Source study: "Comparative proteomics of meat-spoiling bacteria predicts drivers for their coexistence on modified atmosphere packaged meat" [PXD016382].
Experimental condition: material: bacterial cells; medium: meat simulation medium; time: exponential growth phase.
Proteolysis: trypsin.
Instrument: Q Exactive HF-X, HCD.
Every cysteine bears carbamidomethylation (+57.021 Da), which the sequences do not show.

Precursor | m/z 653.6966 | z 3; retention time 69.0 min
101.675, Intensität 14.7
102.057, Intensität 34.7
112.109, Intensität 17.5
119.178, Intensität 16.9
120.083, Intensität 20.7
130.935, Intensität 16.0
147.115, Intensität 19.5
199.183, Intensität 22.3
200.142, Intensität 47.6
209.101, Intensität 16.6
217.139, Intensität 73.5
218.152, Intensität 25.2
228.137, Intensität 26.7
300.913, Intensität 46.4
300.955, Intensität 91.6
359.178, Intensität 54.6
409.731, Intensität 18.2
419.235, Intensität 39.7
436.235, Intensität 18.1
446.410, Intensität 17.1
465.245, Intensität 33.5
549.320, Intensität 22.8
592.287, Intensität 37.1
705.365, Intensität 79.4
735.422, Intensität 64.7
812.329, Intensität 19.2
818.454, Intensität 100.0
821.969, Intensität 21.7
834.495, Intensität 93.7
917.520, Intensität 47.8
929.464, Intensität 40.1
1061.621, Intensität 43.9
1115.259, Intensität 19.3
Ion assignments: y1 +K = 147.115, y2 +A = 218.152, y5 +ENM = 592.287, y6 +L = 705.365, y7 +L = 818.454, y7 2+ = 409.731, y8 +V = 917.520, b9 = 929.464, y2-H2O = 200.142, immonium E = 102.057
What it could be:
- QGVITTEEALVLLENMAK	90%
PTMs: none; Chemical formula: C85H147N21O29S; Theoretical neutral mass: 1958.0394 Da; Precursor mass error: +14.6 ppm; Intensity explained: 36%; Bond coverage: 7 of 17; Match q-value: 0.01; Measured neutral mass: 1958.068 Da
Another precursor seems to contribute: MINIVSVLFNR, 2+, precursor 653.38. Ions: b3 = 359.178, y3 = 436.235, y4 = 549.320, y6 = 735.422, y7 = 834.495, y9 = 1061.621